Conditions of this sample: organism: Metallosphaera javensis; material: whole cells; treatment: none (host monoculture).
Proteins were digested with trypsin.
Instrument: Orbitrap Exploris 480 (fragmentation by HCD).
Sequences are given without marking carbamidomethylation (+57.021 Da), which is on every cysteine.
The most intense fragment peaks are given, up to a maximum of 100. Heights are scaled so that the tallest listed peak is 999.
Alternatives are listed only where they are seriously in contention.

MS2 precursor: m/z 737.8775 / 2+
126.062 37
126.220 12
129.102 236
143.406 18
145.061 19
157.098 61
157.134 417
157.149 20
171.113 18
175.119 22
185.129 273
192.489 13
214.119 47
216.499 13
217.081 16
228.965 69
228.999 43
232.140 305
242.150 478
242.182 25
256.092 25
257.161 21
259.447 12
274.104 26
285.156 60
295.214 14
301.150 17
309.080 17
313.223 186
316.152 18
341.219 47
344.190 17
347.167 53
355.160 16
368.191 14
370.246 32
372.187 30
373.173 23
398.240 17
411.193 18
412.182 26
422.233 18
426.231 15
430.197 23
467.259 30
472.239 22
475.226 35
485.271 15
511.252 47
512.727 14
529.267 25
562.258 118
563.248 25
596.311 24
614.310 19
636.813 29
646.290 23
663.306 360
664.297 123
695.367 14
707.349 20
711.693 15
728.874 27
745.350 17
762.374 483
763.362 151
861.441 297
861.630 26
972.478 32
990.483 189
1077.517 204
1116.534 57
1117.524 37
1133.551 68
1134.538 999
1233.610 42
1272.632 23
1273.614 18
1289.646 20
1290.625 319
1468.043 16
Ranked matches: {"AIGVGSQ(+0.98)VVTSQDGR": "near certain, 99%"}
Molecular formula: C60H103N19O24; Calculated monoisotopic mass: 1473.7423 Da; Intensity explained: 82%; Bond coverage: 13 of 14; Order not fixed by the main ion series: A1-I2
Explained peaks: 129.102 is GV-CO internal; 145.061 is GS internal; 157.098 is GV internal; 157.134 is a2; 171.113 is IG internal; 175.119 is y1; 185.129 is b2; 214.119 is GVG internal; 217.081 is SQ(+0.98) internal; 232.140 is y2; 242.150 is b3; 256.092 is GSQ(+0.98)-H2O internal; 274.104 is GSQ(+0.98) internal; 301.150 is GVGS internal; 313.223 is a4; 316.152 is SQ(+0.98)V internal; 341.219 is b4; 347.167 is y3; 370.246 is a5; 373.173 is y7-NH3++; 398.240 is b5; 467.259 is b6-H2O; 475.226 is y4; 485.271 is b6; 562.258 is y5; 614.310 is b7; 636.813 is y13-H2O++; 663.306 is y6; 695.367 is b8-H2O; 728.874 is precursor-H2O++; 745.350 is y7-NH3; 762.374 is y7; 861.441 is y8; 972.478 is y9-H2O; 990.483 is y9; 1077.517 is y10; 1116.534 is y11-H2O; 1134.538 is y11; 1233.610 is y12; 1290.625 is y13